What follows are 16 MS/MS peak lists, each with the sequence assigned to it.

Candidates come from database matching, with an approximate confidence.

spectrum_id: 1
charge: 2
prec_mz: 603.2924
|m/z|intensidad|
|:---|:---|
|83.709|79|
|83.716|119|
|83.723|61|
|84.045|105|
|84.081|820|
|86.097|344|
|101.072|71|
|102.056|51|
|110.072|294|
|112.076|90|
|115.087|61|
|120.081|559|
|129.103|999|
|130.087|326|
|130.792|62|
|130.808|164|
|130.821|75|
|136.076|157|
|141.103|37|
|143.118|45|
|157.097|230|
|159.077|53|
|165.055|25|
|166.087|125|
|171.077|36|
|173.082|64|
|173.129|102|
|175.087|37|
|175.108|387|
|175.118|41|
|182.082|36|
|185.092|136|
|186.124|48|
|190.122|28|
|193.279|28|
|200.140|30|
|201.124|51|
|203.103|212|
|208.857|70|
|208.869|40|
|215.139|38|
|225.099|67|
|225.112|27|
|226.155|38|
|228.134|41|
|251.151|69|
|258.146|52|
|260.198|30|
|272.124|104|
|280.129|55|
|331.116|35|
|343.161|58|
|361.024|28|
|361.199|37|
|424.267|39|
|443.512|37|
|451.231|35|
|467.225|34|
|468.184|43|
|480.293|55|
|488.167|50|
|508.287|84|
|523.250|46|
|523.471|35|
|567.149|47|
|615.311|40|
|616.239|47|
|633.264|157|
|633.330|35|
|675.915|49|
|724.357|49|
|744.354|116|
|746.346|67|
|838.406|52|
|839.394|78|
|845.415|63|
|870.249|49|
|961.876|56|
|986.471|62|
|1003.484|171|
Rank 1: TTSAVIHSENF - almost certain, 99%
Calculated mass: 1204.5724 Da
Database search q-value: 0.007
Protein: Heterogeneous nuclear ribonucleoprotein Q (SYNCRIP, O60506)
Matched peaks: imm F 120.08, a2 175.11, imm L/I 86.10, imm H 110.07, b2 203.10, y9 1003.48, y5 633.26, b2-H2O 185.09, y1 166.09, imm E-H2O 84.05, b3-H2O 272.12, y6 746.35, y7 845.42, b4-H2O 343.16, y2 280.13, int. SAV 258.15, imm E 102.06, y5-NH3 616.24, int. HSEN 468.18, int. IHSE 467.23

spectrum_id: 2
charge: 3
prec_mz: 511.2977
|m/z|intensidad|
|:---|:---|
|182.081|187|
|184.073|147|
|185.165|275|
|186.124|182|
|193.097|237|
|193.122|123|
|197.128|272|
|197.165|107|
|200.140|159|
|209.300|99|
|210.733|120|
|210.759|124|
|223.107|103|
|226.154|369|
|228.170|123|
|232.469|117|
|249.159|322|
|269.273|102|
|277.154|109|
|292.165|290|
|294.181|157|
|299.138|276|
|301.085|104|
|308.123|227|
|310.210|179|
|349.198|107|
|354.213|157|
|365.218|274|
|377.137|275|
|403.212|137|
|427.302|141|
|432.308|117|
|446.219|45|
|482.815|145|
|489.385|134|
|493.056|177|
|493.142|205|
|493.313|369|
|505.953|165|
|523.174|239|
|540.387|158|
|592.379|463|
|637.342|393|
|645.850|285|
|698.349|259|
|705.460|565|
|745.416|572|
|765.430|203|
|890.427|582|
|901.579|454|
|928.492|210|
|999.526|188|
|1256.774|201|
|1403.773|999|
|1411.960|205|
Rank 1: KIYKAYKWLRY - almost certain, 99%
Calculated mass: 1530.8711 Da
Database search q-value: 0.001
Protein: DDB1- and CUL4-associated factor 5 (DCAF5, Q96JK2)
Matched peaks: y10 1403.77, y4 637.34, y9++ 645.85, y6 928.49, y5 765.43, y7 999.53, y1 182.08, b5-NH3++ 294.18

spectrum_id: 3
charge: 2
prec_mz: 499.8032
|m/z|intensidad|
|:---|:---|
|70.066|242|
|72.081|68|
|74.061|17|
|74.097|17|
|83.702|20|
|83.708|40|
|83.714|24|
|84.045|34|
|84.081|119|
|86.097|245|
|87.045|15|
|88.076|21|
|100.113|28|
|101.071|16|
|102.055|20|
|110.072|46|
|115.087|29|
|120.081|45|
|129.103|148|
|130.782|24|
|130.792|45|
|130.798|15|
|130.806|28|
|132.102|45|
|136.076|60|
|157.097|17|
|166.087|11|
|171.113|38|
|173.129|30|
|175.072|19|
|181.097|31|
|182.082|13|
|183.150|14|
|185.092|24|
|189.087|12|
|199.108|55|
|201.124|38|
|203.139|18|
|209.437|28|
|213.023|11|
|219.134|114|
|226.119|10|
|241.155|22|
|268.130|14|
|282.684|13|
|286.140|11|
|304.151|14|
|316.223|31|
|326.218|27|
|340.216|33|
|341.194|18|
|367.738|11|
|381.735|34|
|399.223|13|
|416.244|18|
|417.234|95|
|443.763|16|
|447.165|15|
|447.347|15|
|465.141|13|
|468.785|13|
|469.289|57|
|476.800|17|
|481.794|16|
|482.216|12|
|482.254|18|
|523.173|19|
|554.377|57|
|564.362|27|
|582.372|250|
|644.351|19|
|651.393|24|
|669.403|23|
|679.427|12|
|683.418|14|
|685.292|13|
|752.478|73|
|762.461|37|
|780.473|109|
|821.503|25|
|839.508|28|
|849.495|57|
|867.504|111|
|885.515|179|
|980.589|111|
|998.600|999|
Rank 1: SPRKLPTSL - almost certain, 99%
Calculated mass: 997.5920 Da
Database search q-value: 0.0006
Protein: Tyrosine-protein kinase BAZ1B (BAZ1B, Q9UIG0)
Matched peaks: parent 998.60, b5 582.37, imm L/I 86.10, imm P 70.07, imm K-NH3 84.08, y2 219.13, b8 867.50, b7 780.47, y4 417.23, a7 752.48, b4 469.29, b8-H2O 849.50, a5 554.38, y1 132.10, y2-H2O 201.12, b7-H2O 762.46, b7-H2O++ 381.74, b6++ 340.22, a8 839.51, b5-H2O 564.36, b2 185.09, b3 341.19, a2 157.10, imm T 74.06, int. PTS-H2O 268.13, y4-H2O 399.22, b5-H2O++ 282.68, b6 679.43, int. PTS 286.14

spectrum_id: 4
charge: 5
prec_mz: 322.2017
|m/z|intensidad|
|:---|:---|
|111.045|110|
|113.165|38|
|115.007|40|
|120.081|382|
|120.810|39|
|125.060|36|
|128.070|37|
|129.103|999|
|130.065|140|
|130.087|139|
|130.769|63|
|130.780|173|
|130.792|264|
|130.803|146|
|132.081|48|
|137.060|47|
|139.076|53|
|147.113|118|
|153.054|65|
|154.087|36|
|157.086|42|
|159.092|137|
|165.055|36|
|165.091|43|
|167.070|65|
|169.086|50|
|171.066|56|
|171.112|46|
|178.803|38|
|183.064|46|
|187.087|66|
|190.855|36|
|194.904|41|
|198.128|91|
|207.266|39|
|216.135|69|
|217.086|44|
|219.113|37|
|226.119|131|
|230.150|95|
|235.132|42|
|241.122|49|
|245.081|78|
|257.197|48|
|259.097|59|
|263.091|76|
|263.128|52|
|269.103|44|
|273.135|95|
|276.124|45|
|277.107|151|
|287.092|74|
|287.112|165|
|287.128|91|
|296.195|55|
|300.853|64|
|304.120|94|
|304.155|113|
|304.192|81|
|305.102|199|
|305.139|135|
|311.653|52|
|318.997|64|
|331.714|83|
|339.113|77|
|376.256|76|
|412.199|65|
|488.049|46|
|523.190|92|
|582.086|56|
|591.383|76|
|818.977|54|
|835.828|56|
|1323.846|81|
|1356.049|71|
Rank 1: KNWLKKFASKTKK - highly likely, 90%
Calculated mass: 1605.9719 Da
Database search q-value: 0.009
Protein: Putative ribosome-binding factor A, mitochondrial (RBFA, Q8N0V3)
Matched peaks: y1-H2O 129.10, imm F 120.08, y1-NH3 130.09, imm W 159.09, b2-NH3 226.12, y1 147.11, y6++ 331.71, y3 376.26, y5 591.38, b3-NH3 412.20, y5++ 296.20, y2-H2O 257.20

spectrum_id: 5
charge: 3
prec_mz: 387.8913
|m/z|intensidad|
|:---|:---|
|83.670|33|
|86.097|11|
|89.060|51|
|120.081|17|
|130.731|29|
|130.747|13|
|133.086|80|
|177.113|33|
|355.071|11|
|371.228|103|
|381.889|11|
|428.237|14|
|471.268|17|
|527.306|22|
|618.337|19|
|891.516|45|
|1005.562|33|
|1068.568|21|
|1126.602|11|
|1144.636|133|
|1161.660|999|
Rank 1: NRLSFVRNR - highly likely, 90%
Calculated mass: 1160.6527 Da
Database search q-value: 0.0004
Protein: Aryl hydrocarbon receptor nuclear translocator (ARNT, P27540)
Matched peaks: parent 1161.66, y7 891.52, y4-NH3 527.31, b5 618.34, imm F 120.08, b4 471.27, y3-NH3 428.24, parent-H2O+++ 381.89, imm L/I 86.10

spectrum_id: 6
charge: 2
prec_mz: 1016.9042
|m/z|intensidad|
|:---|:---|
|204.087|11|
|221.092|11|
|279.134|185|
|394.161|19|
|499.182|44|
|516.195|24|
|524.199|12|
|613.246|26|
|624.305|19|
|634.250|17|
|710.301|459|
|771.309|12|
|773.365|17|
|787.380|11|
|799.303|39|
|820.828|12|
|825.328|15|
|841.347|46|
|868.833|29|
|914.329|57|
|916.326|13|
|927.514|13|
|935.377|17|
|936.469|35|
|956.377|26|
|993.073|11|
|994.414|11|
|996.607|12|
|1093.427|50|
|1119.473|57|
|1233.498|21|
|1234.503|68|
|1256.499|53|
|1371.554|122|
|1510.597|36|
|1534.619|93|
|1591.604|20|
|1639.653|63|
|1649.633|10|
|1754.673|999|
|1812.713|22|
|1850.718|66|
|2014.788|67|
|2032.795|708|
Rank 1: YGYDYHDYRGGYEDPY - almost certain, 99%
Calculated mass: 2031.7911 Da
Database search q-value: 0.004
Protein: Heterogeneous nuclear ribonucleoprotein R (HNRNPR, O43390)
Matched peaks: b14 1754.67, parent 2032.80, y2 279.13, y11 1371.55, y12 1534.62, y10 1234.50, b13 1639.65, b7 914.33, y9 1119.47, b4 499.18, b6 799.30, b12 1510.60, b14-H2O++ 868.83, y14 1812.71, b9 1233.50, y3 394.16, y15++ 935.38, y13++ 825.33, a6 771.31, b2 221.09, y13 1649.63

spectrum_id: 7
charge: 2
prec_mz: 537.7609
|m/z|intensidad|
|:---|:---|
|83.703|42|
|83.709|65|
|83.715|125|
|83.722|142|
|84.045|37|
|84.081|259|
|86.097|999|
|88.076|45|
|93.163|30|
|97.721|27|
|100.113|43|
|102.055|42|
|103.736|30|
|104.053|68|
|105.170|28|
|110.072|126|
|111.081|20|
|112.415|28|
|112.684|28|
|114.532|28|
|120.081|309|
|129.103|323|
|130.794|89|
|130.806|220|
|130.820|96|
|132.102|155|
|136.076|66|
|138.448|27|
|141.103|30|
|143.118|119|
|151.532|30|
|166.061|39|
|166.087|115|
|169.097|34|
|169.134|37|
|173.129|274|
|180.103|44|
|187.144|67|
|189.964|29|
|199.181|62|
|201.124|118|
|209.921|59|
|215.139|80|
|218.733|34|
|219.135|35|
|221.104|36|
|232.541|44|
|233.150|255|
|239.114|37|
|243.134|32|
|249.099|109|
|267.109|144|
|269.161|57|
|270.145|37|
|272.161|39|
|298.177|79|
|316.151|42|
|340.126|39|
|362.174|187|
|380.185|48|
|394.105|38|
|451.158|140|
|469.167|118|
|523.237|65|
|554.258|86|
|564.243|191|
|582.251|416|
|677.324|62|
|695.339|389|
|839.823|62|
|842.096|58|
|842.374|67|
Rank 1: EHSDLIM(ox)TL - almost certain, 99%
Calculated mass: 1073.5063 Da
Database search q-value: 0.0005
Protein: Protein furry homolog (FRY, Q5TBA9)
Matched peaks: imm L/I 86.10, b5 582.25, b6 695.34, y2 233.15, b5-H2O 564.24, y3-H2O 362.17, y1 132.10, b2 267.11, b4-H2O 451.16, imm H 110.07, b4 469.17, b2-H2O 249.10, a5 554.26, y2-H2O 215.14, imm M 104.05, b7 842.37, b6-H2O 677.32, y3 380.19, a1 102.06, int. SDL 316.15, int. HSD 340.13, imm E-H2O 84.05, a2 239.11

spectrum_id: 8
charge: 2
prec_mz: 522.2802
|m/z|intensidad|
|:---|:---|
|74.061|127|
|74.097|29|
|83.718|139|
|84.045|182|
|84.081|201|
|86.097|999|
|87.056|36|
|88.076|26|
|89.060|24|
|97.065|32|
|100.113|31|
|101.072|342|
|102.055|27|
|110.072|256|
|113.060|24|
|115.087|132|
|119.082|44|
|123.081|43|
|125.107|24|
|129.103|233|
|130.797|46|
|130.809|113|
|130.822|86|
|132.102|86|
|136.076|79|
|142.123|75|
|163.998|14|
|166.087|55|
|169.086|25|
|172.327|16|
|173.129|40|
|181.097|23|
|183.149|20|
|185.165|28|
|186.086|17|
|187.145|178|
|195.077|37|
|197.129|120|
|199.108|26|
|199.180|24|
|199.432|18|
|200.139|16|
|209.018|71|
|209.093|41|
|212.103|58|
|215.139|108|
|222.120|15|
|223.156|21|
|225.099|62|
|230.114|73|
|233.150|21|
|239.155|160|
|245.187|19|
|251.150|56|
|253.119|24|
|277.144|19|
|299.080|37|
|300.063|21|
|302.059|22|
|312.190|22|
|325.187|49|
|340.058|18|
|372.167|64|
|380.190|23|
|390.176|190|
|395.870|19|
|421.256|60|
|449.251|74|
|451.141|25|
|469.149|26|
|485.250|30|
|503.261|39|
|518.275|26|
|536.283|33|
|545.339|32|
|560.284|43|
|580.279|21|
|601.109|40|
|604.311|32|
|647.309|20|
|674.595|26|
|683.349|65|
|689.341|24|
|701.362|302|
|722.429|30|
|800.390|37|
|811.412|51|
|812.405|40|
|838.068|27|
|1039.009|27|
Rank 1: ITQPTLHSF - almost certain, 99%
Calculated mass: 1042.5447 Da
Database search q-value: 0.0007
Protein: Regulator of G-protein signaling 18 (RGS18, Q9NS28)
Matched peaks: imm L/I 86.10, imm Q 101.07, y6 701.36, imm H 110.07, y3 390.18, imm Q-NH3 84.05, a2 187.15, imm T 74.06, b2-H2O 197.13, b2 215.14, int. PTLH 449.25, int. TQ 230.11, y6-H2O 683.35, y3-H2O 372.17, int. HS 225.10, int. TQ-H2O 212.10, int. LH 251.15, y1 166.09, y7-H2O 811.41, b3-H2O 325.19, y7-NH3 812.41, y4 503.26, int. PTLHS 536.28, y5 604.31, y4-H2O 485.25, int. PT 199.11, y2 253.12, int. PT-H2O 181.10, int. PTL 312.19, int. LH-CO 223.16

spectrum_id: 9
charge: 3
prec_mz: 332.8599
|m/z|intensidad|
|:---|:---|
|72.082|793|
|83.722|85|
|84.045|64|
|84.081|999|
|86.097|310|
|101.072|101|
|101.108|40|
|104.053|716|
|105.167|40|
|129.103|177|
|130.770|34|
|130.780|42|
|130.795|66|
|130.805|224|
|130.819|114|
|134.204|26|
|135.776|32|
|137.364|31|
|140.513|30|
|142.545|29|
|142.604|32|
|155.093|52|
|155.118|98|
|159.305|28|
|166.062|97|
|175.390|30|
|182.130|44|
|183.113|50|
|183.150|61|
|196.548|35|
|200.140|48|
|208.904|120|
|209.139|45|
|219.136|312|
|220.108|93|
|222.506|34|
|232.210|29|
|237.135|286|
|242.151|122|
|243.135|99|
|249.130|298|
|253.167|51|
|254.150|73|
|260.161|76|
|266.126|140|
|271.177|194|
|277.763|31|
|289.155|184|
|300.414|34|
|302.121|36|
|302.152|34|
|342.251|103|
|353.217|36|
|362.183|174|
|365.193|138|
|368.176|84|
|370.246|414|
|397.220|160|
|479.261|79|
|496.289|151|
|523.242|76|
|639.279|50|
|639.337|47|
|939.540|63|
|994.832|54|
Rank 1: KAAVMVHQL - almost certain, 99%
Calculated mass: 995.5586 Da
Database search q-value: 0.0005
Protein: Catenin beta-1 (CTNNB1, P35222)
Matched peaks: imm K-NH3 84.08, imm V 72.08, imm M 104.05, b4 370.25, imm L/I 86.10, b3 271.18, y3 397.22, y4 496.29, int. VHQ 365.19, y2-H2O 242.15, a4 342.25, imm Q 101.07, y2-NH3 243.14, int. MVH 368.18, y4-NH3 479.26, y2 260.16, b3-NH3 254.15, imm Q-NH3 84.05, b3-H2O 253.17, b2-NH3 183.11, b2 200.14, b2-H2O 182.13, a1 101.11, b4-NH3 353.22, int. AVM 302.15

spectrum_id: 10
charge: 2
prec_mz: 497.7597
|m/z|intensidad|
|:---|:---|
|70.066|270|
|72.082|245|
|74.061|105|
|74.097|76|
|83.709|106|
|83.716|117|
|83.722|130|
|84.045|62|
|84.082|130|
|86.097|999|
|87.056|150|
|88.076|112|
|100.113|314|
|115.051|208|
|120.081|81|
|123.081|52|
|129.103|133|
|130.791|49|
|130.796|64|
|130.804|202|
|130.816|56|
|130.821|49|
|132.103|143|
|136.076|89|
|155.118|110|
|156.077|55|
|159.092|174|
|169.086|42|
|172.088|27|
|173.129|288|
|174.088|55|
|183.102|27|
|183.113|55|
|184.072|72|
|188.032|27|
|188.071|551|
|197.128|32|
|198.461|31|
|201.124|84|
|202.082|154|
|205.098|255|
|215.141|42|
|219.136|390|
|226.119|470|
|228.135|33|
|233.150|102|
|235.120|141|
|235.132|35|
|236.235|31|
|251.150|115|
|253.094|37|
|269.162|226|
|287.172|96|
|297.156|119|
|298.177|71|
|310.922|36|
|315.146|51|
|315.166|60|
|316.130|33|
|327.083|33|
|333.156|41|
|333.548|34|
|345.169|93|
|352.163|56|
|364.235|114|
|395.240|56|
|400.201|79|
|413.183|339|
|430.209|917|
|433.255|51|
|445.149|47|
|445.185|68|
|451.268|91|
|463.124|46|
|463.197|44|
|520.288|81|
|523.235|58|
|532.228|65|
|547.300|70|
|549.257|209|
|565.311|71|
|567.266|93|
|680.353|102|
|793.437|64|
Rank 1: GGSLIHPQW - almost certain, 99%
Calculated mass: 993.5032 Da
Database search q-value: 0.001
Matched peaks: imm L/I 86.10, y3 430.21, y3-NH3 413.18, imm P 70.07, y1 205.10, y4-H2O 549.26, b2 115.05, imm W 159.09, b3 202.08, a2 87.06, b4-H2O 297.16, int. LIH 364.24, y5 680.35, a4 287.17, y4 567.27, int. SLIH 451.27, b3-H2O 184.07, b6 565.31, b6-H2O 547.30, y6 793.44, imm Q-NH3 84.05, b4 315.17, a3 174.09, y2-H2O 315.15, y2 333.16, y2-NH3 316.13

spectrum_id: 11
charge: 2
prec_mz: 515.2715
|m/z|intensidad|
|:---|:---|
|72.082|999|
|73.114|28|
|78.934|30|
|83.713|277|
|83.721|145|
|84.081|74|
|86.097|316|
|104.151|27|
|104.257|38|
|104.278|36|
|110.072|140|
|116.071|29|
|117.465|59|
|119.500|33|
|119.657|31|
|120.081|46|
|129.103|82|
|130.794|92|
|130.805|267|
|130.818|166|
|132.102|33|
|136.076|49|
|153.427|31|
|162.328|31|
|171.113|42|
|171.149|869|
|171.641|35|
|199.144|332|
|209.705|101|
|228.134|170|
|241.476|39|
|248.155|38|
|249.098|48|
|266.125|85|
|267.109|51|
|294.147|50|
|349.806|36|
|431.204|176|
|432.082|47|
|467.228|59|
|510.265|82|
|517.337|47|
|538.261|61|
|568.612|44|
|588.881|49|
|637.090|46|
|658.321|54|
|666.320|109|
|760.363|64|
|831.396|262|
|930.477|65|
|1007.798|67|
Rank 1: VVASLEHQF - almost certain, 99%
Calculated mass: 1028.5291 Da
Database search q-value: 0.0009
Protein: Inositol 1,4,5-trisphosphate-gated calcium channel ITPR2 (ITPR2, Q14571)
Matched peaks: imm V 72.08, a2 171.15, b2 199.14, imm L/I 86.10, y7 831.40, y3 431.20, imm H 110.07, int. HQ 266.13, y8 930.48, y6 760.36, int. SLEH 467.23, int. EH 267.11, y2 294.15, int. EH-H2O 249.10, imm F 120.08, int. VA 171.11

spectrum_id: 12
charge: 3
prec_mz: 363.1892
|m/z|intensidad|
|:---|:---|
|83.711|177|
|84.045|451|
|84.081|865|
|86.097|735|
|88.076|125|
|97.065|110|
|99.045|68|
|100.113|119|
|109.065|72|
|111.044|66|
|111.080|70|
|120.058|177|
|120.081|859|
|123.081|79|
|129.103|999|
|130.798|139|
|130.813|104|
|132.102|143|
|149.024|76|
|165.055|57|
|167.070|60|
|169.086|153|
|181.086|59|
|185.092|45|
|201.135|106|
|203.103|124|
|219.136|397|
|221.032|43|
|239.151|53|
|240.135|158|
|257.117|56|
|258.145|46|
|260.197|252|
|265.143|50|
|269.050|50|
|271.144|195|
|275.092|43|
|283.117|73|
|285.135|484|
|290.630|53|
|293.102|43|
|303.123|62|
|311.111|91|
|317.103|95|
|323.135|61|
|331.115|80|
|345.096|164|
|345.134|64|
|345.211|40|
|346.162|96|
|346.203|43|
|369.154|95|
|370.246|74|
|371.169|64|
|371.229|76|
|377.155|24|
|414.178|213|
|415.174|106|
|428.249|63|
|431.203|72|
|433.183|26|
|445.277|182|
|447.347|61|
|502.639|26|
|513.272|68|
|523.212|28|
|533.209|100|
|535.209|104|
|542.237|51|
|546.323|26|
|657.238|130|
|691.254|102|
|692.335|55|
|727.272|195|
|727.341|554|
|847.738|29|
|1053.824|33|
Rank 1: FHEQTGQKL - almost certain, 99%
Calculated mass: 1086.5458 Da
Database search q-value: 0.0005
Protein: Microtubule-actin cross-linking factor 1, isoforms 1/2/3/4/5 (MACF1, Q9UPN3)
Matched peaks: imm K-NH3 84.08, imm F 120.08, imm L/I 86.10, b2 285.14, imm E-H2O 84.05, y2 260.20, b3 414.18, y4 445.28, y1 132.10, y3-NH3 371.23, y3-H2O 370.25, y4-NH3 428.25, b4 542.24, y5 546.32

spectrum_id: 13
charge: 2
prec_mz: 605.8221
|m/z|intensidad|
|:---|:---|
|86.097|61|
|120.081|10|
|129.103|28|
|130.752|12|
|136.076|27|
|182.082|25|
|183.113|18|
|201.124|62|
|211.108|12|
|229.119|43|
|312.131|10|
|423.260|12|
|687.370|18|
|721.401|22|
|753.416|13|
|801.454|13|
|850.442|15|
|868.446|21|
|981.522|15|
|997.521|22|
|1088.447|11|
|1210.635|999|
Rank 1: GRFEGFIQTR - highly likely, 90%
Calculated mass: 1209.6255 Da
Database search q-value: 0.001
Protein: Disintegrin and metalloproteinase domain-containing protein 10 (ADAM10, O14672)
Matched peaks: parent 1210.64, imm L/I 86.10, y6 721.40, y8 997.52, y7 850.44, imm F 120.08

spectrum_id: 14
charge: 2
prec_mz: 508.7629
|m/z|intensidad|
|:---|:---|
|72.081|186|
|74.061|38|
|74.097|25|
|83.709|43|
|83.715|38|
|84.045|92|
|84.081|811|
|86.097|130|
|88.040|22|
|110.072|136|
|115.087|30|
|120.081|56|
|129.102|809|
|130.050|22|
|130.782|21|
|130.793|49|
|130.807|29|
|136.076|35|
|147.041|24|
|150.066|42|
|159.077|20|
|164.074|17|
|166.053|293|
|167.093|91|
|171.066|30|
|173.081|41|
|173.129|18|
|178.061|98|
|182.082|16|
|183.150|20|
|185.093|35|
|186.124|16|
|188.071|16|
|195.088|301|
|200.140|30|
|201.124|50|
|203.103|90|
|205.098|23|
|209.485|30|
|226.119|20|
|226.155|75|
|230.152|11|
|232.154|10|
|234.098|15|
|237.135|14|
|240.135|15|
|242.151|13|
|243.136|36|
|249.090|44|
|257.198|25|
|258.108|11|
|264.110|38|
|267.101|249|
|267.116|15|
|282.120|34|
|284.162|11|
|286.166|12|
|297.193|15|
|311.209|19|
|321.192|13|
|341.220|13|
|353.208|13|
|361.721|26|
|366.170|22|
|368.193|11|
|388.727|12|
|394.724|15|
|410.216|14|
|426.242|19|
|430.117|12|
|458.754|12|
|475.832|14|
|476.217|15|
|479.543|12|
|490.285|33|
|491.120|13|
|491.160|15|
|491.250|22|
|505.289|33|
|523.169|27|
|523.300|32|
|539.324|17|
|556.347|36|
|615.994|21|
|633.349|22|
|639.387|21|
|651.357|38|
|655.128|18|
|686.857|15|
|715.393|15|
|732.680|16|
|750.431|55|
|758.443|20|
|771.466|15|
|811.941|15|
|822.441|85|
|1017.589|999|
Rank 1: GHSKLQVTM(ox) - almost certain, 99%
Calculated mass: 1015.5121 Da
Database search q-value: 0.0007
Protein: Neuroblast differentiation-associated protein AHNAK (AHNAK, Q09666)
Matched peaks: imm K-NH3 84.08, b2 195.09, y1 166.05, y2 267.10, imm V 72.08, imm H 110.07, imm L/I 86.10, imm Q-NH3 84.05, a2 167.09, y2-CH4SO 203.10, y7 822.44, b7 750.43, y2-H2O 249.09, b6 651.36, imm T 74.06, b3-H2O 264.11, b3 282.12, b5-H2O 505.29, b5 523.30, b6-H2O 633.35, y3 366.17, y7-CH4SO 758.44, b8++ 426.24, y4-H2O 476.22, b4 410.22, int. LQV 341.22

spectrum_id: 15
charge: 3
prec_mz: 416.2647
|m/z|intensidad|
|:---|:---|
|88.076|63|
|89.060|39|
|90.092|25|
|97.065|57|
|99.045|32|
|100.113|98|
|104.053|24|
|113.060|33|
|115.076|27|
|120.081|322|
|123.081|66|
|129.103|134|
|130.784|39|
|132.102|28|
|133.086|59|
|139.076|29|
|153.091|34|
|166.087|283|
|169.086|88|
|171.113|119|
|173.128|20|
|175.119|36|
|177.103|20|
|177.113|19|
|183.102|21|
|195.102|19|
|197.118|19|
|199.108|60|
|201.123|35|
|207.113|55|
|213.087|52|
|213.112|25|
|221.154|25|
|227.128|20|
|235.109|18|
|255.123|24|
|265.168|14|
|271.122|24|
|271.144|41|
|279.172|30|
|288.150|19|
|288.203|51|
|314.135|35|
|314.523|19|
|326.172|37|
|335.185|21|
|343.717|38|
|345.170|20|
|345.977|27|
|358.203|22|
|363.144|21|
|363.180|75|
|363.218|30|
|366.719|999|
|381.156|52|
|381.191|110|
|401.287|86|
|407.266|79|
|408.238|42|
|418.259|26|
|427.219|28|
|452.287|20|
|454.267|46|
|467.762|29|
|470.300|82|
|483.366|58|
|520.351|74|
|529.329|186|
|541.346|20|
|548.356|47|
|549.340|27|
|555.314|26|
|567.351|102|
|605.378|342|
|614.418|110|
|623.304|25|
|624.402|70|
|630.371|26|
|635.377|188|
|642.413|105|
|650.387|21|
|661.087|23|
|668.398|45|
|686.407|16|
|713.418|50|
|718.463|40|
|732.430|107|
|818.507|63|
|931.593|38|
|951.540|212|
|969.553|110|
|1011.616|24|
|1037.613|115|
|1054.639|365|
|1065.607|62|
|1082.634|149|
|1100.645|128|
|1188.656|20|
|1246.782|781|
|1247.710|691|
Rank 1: MRLKIGFILR - almost certain, 99%
Calculated mass: 1245.7744 Da
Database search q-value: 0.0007
Protein: N-acetylgalactosaminyltransferase 7 (GALNT7, Q86SF2)
Matched peaks: parent 1246.78, y5 605.38, imm F 120.08, b4 529.33, a5 614.42, b5 642.41, y3 401.29, b5-H2O 624.40, y2 288.20, y4 548.36, y6 718.46, y1 175.12, b3++ 201.12, b2-NH3 271.12, imm M 104.05, b2 288.15, b4++ 265.17

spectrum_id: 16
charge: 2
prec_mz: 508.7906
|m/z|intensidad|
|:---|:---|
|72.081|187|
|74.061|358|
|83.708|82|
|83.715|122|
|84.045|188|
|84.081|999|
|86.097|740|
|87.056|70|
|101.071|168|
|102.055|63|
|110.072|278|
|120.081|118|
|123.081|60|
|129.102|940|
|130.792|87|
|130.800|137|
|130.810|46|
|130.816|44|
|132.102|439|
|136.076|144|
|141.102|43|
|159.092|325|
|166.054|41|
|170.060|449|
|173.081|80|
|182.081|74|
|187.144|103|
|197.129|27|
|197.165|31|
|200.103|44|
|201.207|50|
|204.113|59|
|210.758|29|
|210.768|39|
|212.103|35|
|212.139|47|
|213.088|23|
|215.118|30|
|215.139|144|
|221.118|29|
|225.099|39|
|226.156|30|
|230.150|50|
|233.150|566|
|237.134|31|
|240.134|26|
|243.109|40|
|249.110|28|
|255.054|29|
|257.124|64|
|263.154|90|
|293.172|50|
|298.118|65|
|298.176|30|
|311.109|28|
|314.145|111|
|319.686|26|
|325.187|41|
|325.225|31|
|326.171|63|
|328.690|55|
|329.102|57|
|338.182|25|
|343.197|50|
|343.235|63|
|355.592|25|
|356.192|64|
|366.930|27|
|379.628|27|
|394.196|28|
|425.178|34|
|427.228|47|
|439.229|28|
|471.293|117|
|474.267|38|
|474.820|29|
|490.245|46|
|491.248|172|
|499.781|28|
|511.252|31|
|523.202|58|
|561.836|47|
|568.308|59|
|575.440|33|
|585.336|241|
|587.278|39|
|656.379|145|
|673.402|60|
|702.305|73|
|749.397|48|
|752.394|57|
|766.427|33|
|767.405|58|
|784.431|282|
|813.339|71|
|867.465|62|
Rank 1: KTLGANAQTL - almost certain, 99%
Calculated mass: 1015.5662 Da
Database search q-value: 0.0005
Protein: Anaphase-promoting complex subunit 7 (ANAPC7, Q9UJX3)
Matched peaks: imm K-NH3 84.08, imm L/I 86.10, y2 233.15, y1 132.10, imm T 74.06, b8 784.43, b6 585.34, imm Q-NH3 84.05, imm Q 101.07, b7 656.38, y2-H2O 215.14, b5 471.29, int. NAQ 314.15, imm N 87.06, int. LGAN 356.19, int. ANA 257.12, b3 343.24, b9-H2O 867.47, b6-NH3 568.31, b8-NH3 767.41, b7++ 328.69, b6++ 293.17, b2 230.15, y3-H2O 343.20, b2-H2O 212.14, int. GAN 243.11, b8-H2O 766.43, b3-H2O 325.23, parent-H2O++ 499.78, b7-H2O++ 319.69

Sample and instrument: Species sampled: Homo sapiens. The peptides under study were measured in the absence of a protease digestion step. Mass spectrometer used: Q Exactive HF.